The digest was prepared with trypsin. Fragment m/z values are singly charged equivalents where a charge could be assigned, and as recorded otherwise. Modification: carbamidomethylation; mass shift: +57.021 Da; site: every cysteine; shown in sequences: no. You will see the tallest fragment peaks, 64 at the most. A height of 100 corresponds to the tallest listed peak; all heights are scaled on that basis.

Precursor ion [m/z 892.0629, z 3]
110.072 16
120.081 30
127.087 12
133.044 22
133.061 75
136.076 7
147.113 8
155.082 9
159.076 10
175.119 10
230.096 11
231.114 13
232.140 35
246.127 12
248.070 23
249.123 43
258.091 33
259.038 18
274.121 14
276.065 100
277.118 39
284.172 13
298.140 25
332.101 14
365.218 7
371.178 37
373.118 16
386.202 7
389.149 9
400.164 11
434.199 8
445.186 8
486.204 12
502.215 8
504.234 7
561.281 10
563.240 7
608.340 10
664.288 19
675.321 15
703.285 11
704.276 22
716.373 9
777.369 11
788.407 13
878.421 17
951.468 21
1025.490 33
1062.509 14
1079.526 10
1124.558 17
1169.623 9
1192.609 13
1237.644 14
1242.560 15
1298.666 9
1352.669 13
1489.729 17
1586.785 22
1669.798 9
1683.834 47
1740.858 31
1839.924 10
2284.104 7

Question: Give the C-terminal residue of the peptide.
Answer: Lysine (K)

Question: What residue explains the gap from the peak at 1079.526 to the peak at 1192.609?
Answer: Delta = 113.083; match: leucine or isoleucine (L/I) (residue mass 113.084).

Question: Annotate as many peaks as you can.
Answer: 110.072 imm(H), 120.081 imm(F), 133.044 imm(C(cam)), 136.076 imm(Y), 147.113 y1, 248.070 a2, 276.065 b2, 284.172 y2, 373.118 internal DPC, 389.149 b3, 486.204 internal CIDP, 502.215 internal PCLM, 561.281 y4, 675.321 y5, 704.276 internal PCLMSD, 788.407 y6, 951.468 y7, 1062.509 y8-NH3, 1079.526 y8, 1192.609 y9, 1669.798 y13

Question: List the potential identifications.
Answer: DCIDPCLMSDFQLQYLNNYHK
ID confidence: 0.99
Other possibilities: nothing close

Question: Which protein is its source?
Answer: Xaa-Pro aminopeptidase ApepP (LOC118280984, A0A9R0EZF7, Spodoptera frugiperda), residues 657 to 677 (other genes whose proteins hold it: 1).